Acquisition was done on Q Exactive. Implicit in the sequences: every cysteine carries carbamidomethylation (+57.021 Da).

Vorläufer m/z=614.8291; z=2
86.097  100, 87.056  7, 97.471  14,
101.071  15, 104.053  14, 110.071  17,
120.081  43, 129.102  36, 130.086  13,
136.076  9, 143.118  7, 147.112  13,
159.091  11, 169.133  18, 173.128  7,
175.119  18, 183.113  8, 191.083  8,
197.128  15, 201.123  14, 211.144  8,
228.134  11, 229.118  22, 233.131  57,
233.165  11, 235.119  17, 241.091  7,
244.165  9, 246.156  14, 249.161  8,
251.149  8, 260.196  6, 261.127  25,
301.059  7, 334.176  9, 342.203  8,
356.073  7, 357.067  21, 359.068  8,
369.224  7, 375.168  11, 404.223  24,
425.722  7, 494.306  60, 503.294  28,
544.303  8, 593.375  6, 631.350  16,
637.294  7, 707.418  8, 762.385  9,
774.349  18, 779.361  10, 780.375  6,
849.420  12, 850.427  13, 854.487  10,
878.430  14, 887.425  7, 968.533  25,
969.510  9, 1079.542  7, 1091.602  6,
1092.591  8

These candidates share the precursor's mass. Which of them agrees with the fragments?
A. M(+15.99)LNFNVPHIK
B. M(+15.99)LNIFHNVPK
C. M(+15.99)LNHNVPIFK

A

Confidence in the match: 99%
Peak labels:
86.097 imm(L/I)
494.306 y4
233.131 a2
120.081 imm(F)
129.102 y1-H2O
968.533 y8
261.127 b2
110.071 imm(H)
235.119 internal-PH
197.128 b2-CH4SO
104.053 imm(M)
130.086 y1-NH3
147.112 y1
375.168 b3
228.134 internal-LN
854.487 y7
707.418 y6
251.149 internal-HI
87.056 imm(N)
260.196 y2
593.375 y5